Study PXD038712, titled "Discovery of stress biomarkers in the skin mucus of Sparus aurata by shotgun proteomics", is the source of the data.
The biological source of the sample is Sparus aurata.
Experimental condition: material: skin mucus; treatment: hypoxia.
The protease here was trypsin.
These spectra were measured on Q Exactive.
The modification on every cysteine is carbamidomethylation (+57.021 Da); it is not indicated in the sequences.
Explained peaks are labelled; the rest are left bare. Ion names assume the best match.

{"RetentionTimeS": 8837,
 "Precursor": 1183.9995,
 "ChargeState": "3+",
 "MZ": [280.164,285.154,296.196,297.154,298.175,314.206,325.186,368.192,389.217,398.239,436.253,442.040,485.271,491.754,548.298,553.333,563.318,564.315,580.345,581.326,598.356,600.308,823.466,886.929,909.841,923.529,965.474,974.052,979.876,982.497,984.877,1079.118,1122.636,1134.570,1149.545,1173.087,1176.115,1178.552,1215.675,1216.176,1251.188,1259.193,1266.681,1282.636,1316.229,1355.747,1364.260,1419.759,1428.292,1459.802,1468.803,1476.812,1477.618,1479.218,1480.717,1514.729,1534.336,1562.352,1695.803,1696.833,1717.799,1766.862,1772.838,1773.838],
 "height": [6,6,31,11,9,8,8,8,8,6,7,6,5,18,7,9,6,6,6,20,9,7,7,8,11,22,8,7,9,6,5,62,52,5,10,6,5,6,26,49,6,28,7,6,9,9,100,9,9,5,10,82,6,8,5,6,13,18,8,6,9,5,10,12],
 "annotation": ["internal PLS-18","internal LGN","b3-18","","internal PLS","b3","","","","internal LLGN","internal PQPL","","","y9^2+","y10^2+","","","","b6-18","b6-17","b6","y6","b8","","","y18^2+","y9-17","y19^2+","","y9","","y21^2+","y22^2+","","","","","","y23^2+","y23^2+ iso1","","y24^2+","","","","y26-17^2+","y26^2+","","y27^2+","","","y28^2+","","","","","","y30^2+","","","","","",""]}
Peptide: VTLLGNPQPLSWSPLTPSAGLIVLLPERPSSPGR
Posterior probability: 90%
PTMs: none; Monoisotopic mass: 3548.9719 Da; Precursor mass error: +1.3 ppm; Matched intensity: 70%; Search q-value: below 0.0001; Protein match: Alpha-L-fucosidase (FUCA1, A0A671U477); Residues: 405-438; Taxon: Sparus aurata; Neutral mass: 3548.977 Da; Residues the ladder does not order: V1-L3, G5-N6, P9-L10, P14-L15, P17-L24, P26-R28, P29-R34